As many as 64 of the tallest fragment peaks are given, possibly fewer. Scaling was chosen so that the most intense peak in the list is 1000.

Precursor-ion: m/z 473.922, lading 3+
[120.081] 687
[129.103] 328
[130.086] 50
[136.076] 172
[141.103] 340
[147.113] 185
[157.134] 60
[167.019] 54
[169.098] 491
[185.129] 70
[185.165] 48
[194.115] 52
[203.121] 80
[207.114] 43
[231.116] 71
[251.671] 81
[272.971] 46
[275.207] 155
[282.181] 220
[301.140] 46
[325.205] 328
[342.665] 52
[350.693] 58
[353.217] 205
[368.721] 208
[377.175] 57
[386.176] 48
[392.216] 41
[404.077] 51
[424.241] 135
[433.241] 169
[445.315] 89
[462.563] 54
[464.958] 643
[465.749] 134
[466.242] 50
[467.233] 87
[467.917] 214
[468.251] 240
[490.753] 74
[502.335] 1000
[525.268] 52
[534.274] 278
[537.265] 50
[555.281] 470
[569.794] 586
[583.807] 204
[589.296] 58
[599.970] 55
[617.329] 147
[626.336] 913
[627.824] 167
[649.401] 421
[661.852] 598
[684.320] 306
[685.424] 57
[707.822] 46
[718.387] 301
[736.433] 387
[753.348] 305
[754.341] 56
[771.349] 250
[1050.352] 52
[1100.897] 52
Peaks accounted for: 147.11: y1, 275.21: y2, 445.32: y4, 502.34: y5, 251.67: y5(2+), 649.40: y6, 325.21: y6(2+), 736.43: y7, 368.72: y7(2+), 433.24: y8(2+), 490.75: y9(2+), 534.27: y10(2+), 569.79: y11(2+), 626.34: y12(2+), 661.85: y13(2+), 169.10: b2, 282.18: b3, 353.22: b4, 555.28: b6, 684.32: b7, 771.35: b8, 129.10: y1-18, 130.09: y1-17, 424.24: y8-18(2+), 525.27: y10-18(2+), 617.33: y12-18(2+), 537.27: b6-18, 753.35: b8-18, 141.10: a2, 467.92: prec-18(3+), 468.25: prec-17(3+), 157.13: AI-28 internal, 185.13: AI internal, 120.08: imm F
Matches:
#1 PAIASDESFGAVKK | 99%
Mods: none
Theoretical neutral mass: 1418.7405 Da
Backbone bonds with an ion: 12 of 13
Taxon: Homo sapiens

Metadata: The sample was prepared from Homo sapiens. Ion dissociation was performed by HCD.